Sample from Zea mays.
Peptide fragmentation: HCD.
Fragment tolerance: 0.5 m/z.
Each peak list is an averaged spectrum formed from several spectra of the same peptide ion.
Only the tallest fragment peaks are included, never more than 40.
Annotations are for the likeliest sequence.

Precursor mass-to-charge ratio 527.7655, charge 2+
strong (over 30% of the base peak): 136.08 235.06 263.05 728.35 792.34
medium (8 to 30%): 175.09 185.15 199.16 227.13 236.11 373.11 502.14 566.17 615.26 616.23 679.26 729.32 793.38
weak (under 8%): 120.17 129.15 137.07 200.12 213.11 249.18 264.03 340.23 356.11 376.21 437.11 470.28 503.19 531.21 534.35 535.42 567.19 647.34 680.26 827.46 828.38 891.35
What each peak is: 175.09 -> y1 | 235.06 -> a2 | 263.05 -> b2 | 340.23 -> y5++ | 376.21 -> b3 | 437.11 -> y3 | 566.17 -> y4 | 567.19 -> y4 isotope | 679.26 -> y5 | 680.26 -> y5 isotope | 792.34 -> y6 | 793.38 -> y6 isotope | 891.35 -> y7
Ranking: {"YVLLEM(ox)DR": "99%"}
Matched intensity: 43% | Residues whose order the peaks leave open: M6-D7